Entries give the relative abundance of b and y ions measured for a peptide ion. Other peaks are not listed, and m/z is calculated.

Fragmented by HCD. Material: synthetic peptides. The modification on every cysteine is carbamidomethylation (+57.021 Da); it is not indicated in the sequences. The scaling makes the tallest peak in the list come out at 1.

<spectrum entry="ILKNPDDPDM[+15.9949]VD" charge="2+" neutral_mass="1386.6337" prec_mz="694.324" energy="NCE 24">
<mz>227.175 233.113 355.270 380.149 469.313 495.176 504.753 578.271 592.228 627.805 681.393 707.255 796.420 919.335 1008.500 1033.378 1155.535 1161.473</mz>
<relInt>0.73 0.65 0.27 0.23 0.69 0.04 0.08 0.27 1.00 0.12 0.23 0.19 0.62 0.27 0.08 0.19 0.08 0.23</relInt>
<assignment>"b2" "y2" "b3" "y3" "b4" "y4" "b9^2+" "b10^2+" "y5" "b11^2+" "b6" "y6" "b7" "y8" "b9" "y9" "b10" "y10"</assignment>
</spectrum>

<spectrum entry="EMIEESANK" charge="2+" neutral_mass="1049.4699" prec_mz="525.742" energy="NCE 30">
<mz>147.113 261.090 261.156 332.193 395.701 419.225 548.267 677.310 790.394 921.435</mz>
<relInt>0.18 0.23 0.21 0.17 0.13 0.31 0.47 1.00 0.75 0.05</relInt>
<assignment>"y1" "b2" "y2" "y3" "y7^2+" "y4" "y5" "y6" "y7" "y8"</assignment>
</spectrum>

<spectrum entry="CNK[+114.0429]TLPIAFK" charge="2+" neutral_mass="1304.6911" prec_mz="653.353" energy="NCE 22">
<mz>147.113 275.081 294.181 365.218 478.302 516.316 517.219 575.355 618.266 688.439 731.350 789.487 941.487 1012.524 1031.625 1159.593</mz>
<relInt>0.35 0.12 0.28 0.29 0.09 0.22 0.48 1.00 0.17 0.34 0.43 0.75 0.21 0.23 0.43 0.26</relInt>
<assignment>"y1" "b2" "y2" "y3" "y4" "y8^2+" "b3" "y5" "b4" "y6" "b5" "y7" "b7" "b8" "y8" "b9"</assignment>
</spectrum>

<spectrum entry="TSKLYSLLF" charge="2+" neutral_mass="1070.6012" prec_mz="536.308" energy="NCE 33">
<mz>166.086 279.170 317.182 430.266 593.329 680.361 793.445 906.529</mz>
<relInt>1.00 0.32 0.06 0.12 0.09 0.34 0.60 0.10</relInt>
<assignment>"y1" "y2" "b3" "b4" "b5" "b6" "b7" "b8"</assignment>
</spectrum>

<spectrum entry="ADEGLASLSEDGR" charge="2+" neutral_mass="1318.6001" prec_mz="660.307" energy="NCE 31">
<mz>175.119 187.071 232.140 316.114 347.167 373.135 476.210 486.219 557.257 563.242 644.289 676.326 763.358 834.395 947.479 1004.501 1133.543</mz>
<relInt>0.04 0.32 0.29 0.05 0.10 0.15 0.09 0.09 0.03 0.37 0.01 0.23 0.70 1.00 0.13 0.27 0.05</relInt>
<assignment>"y1" "b2" "y2" "b3" "y3" "b4" "y4" "b5" "b6" "y5" "b7" "y6" "y7" "y8" "y9" "y10" "y11"</assignment>
</spectrum>

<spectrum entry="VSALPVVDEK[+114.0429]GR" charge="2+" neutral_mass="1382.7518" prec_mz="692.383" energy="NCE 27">
<mz>187.108 232.140 258.145 371.229 468.282 474.278 507.272 563.814 567.350 603.321 642.849 718.348 817.416 916.485 1013.537 1126.621 1197.659</mz>
<relInt>0.02 0.01 0.18 0.09 0.01 0.01 0.35 0.06 0.01 0.02 0.01 0.06 0.10 0.04 1.00 0.02 0.02</relInt>
<assignment>"b2" "y2" "b3" "b4" "b5" "y3" "y8^2+" "y9^2+" "b6" "y4" "y11^2+" "y5" "y6" "y7" "y8" "y9" "y10"</assignment>
</spectrum>

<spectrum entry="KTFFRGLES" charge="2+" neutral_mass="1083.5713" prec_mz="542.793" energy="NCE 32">
<mz>106.050 230.150 235.092 425.750 490.272 561.299 680.388 708.367 737.409 850.493 855.436 956.484 979.536</mz>
<relInt>0.05 0.05 0.01 0.03 0.08 0.04 0.01 0.19 0.01 0.04 0.76 1.00 0.03</relInt>
<assignment>"y1" "b2" "y2" "b7^2+" "b8^2+" "y5" "b5" "y6" "b6" "b7" "y7" "y8" "b8"</assignment>
</spectrum>

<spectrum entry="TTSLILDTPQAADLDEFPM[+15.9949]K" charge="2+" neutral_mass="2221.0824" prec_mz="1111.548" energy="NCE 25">
<mz>290.135 391.201 403.219 516.303 538.269 629.387 744.414 782.339 845.461 895.423 910.443 1010.450 1081.487 1152.524 1377.635 1478.683 1593.710 1706.794 1819.878</mz>
<relInt>0.02 0.52 0.32 0.32 0.12 0.16 0.12 0.04 0.30 0.04 0.04 0.10 0.14 0.04 1.00 0.34 0.40 0.42 0.04</relInt>
<assignment>"b3" "y3" "b4" "b5" "y4" "b6" "b7" "y6" "b8" "y7" "y16^2+" "y8" "y9" "y10" "y12" "y13" "y14" "y15" "y16"</assignment>
</spectrum>

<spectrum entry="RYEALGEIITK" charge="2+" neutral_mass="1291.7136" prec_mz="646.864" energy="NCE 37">
<mz>147.113 248.160 345.682 361.245 410.203 449.214 474.329 520.251 573.811 633.336 690.357 819.400 932.484 1045.568 1146.615</mz>
<relInt>0.19 0.38 0.02 0.07 0.02 0.04 0.02 0.05 0.01 0.09 0.14 1.00 0.41 0.11 0.02</relInt>
<assignment>"y1" "y2" "b6^2+" "y3" "b7^2+" "b3" "y4" "b4" "b10^2+" "b5" "b6" "b7" "b8" "b9" "b10"</assignment>
</spectrum>

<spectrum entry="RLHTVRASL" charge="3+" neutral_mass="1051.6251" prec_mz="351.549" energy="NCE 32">
<mz>110.071 132.102 204.129 219.134 254.653 270.192 382.238 392.227 407.251 417.756 446.272 461.272 508.299 545.341 607.367 646.388 783.447</mz>
<relInt>1.00 0.16 0.22 0.07 0.07 0.62 0.10 0.01 0.29 0.03 0.29 0.09 0.05 0.44 0.04 0.55 0.02</relInt>
<assignment>"H immonium" "y1" "b3^2+" "y2" "b4^2+" "b2" "b6^2+" "y7^2+" "b3" "b7^2+" "y4" "b8^2+" "b4" "y5" "b5" "y6" "y7"</assignment>
</spectrum>

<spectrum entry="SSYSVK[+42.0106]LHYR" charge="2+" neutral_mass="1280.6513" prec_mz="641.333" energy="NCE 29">
<mz>175.071 175.119 338.135 338.182 379.719 425.167 429.253 472.769 475.241 524.235 554.301 588.325 597.817 694.341 758.431 857.499 944.531 1107.595</mz>
<relInt>0.13 0.18 0.09 0.37 0.07 0.14 0.17 0.32 0.50 0.02 0.54 0.54 0.22 0.02 0.96 0.43 1.00 0.25</relInt>
<assignment>"b2" "y1" "b3" "y2" "y5^2+" "b4" "y6^2+" "y7^2+" "y3" "b5" "y8^2+" "y4" "y9^2+" "b6" "y5" "y6" "y7" "y8"</assignment>
</spectrum>

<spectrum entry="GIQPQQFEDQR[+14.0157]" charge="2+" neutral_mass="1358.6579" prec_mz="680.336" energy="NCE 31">
<mz>171.113 189.135 299.171 317.193 432.220 482.728 531.254 561.263 708.331 836.390 964.448 1061.501 1189.560</mz>
<relInt>0.16 0.05 0.10 0.34 0.05 0.02 0.40 0.09 0.18 0.17 0.07 1.00 0.02</relInt>
<assignment>"b2" "y1" "b3" "y2" "y3" "y7^2+" "y8^2+" "y4" "y5" "y6" "y7" "y8" "y9"</assignment>
</spectrum>

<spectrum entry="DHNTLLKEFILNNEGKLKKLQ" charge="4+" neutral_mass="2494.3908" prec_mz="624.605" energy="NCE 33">
<mz>147.076 253.093 260.160 353.217 367.136 388.255 407.779 468.184 476.248 516.350 529.322 549.783 581.268 586.343 601.356 606.325 629.434 642.885 694.352 699.427 710.428 719.888 748.442 772.962 814.551 822.447 837.483 901.530</mz>
<relInt>1.00 0.94 0.17 0.05 0.16 0.16 0.23 0.30 0.37 0.11 0.10 0.16 0.55 0.29 0.24 0.27 0.15 0.63 0.75 0.50 0.08 0.06 0.38 0.48 0.13 0.07 0.53 0.14</relInt>
<assignment>"y1" "b2" "y2" "y9^3+" "b3" "y3" "y7^2+" "b4" "b8^2+" "y4" "y9^2+" "b9^2+" "b5" "y10^2+" "y15^3+" "b10^2+" "y5" "y11^2+" "b6" "y12^2+" "y18^3+" "b12^2+" "y19^3+" "y13^2+" "y7" "b7" "y14^2+" "y15^2+"</assignment>
</spectrum>

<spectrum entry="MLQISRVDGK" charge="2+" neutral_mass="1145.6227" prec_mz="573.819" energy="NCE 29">
<mz>147.113 204.134 245.132 319.161 373.190 418.230 451.756 486.274 508.298 661.363 729.408 774.447 828.476 902.505 943.503 1000.524 1015.589</mz>
<relInt>0.09 0.76 0.35 0.11 0.44 0.03 0.58 0.03 0.51 0.53 0.04 0.91 0.03 1.00 0.70 0.09 0.12</relInt>
<assignment>"y1" "y2" "b2" "y3" "b3" "y4" "y8^2+" "b4" "y9^2+" "y6" "b6" "y7" "b7" "y8" "b8" "b9" "y9"</assignment>
</spectrum>